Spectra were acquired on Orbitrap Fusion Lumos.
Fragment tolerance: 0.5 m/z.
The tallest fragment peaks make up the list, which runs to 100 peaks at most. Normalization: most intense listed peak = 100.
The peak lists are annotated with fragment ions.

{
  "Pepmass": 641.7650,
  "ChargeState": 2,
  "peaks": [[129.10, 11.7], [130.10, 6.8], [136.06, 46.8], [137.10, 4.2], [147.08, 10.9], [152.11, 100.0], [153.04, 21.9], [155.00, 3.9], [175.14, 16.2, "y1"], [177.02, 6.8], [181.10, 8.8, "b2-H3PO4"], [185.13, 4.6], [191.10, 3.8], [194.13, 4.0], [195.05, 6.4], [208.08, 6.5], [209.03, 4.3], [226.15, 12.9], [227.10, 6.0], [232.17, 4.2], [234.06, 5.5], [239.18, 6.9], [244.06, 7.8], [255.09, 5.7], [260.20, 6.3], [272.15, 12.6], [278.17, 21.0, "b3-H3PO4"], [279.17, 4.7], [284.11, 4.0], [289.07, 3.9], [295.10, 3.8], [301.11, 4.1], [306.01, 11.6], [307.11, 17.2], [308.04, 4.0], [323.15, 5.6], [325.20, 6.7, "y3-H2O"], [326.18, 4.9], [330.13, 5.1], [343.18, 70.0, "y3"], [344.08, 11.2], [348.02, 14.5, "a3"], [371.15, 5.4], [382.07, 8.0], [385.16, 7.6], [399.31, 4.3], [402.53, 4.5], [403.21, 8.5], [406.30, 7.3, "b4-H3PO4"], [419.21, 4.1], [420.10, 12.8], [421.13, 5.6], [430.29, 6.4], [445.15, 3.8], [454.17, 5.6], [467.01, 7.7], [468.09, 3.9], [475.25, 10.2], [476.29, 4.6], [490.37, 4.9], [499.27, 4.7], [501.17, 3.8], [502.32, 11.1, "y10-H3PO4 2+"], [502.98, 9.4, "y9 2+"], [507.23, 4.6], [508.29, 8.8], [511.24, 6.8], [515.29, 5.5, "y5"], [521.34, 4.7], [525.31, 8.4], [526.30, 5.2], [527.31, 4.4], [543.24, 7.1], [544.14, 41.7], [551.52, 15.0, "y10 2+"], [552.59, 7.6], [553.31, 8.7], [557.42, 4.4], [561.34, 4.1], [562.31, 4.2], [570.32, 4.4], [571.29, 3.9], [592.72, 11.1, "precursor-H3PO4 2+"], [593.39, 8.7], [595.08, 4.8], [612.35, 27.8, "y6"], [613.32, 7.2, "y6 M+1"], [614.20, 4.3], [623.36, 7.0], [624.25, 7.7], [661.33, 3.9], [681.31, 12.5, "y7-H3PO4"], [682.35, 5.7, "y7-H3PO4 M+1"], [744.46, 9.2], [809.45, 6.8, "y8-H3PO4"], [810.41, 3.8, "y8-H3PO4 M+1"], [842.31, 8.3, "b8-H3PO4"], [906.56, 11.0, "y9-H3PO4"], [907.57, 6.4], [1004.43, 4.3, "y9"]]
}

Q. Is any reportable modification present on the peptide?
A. Yes. To be listed: phosphorylation on T1 and phosphorylation on S5.

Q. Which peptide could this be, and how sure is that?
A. T(ph)PPKS(ph)PGDPAR
Estimated confidence: 99%

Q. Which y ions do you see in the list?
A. y1, y3, y5, y6, y9 and y10.